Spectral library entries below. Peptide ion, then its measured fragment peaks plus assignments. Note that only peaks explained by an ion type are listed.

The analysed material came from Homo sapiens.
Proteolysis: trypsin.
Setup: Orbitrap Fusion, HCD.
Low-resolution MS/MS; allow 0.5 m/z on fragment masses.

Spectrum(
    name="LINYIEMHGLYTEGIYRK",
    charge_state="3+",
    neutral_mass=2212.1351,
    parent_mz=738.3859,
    masses=[129.10, 135.99, 147.09, 199.10, 227.23, 341.17, 515.36, 636.44, 668.99, 674.36, 848.39, 855.58, 866.47, 994.14, 1012.40, 1029.64, 1050.75, 1199.53, 1200.57],
    heights=[47, 29, 29, 78, 33, 16, 11, 16, 19, 15, 15, 46, 17, 100, 11, 13, 17, 22, 15],
    annotation=["y1-H2O", "Y immonium", "y1", "a2", "b2", "b3", "y8++", "y5", "y11++", "b11++", "y7-H2O", "y14++", "y7", "y16++", "y8-NH3", "y8", "y17++", "y10", "y10 13C"]
)
ID confidence: high

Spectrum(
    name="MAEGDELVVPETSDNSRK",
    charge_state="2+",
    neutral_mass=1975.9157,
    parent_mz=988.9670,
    masses=[175.10, 203.09, 332.14, 373.12, 504.21, 615.29, 633.18, 718.27, 746.31, 747.29, 807.39, 827.35, 845.32, 846.34, 944.53, 1015.50, 1016.47, 1033.51, 1034.49, 1114.51, 1115.55, 1132.55, 1133.52, 1231.62, 1232.61, 1344.70, 1345.73],
    heights=[6, 5, 3, 3, 13, 7, 7, 4, 10, 4, 6, 3, 11, 5, 3, 4, 6, 100, 45, 2, 3, 37, 21, 18, 11, 6, 6],
    annotation=["a2", "b2", "b3", "y3-NH3", "b5 or y4", "b6-H2O", "b6", "a7", "b7", "b7 13C", "y7", "b8-H2O", "b8", "b8 13C", "b9", "y9-H2O", "y9-NH3", "y9", "y9 13C", "y10-H2O", "y10-NH3", "y10", "y10 13C", "y11", "y11 13C", "y12", "y12 13C"]
)
ID confidence: high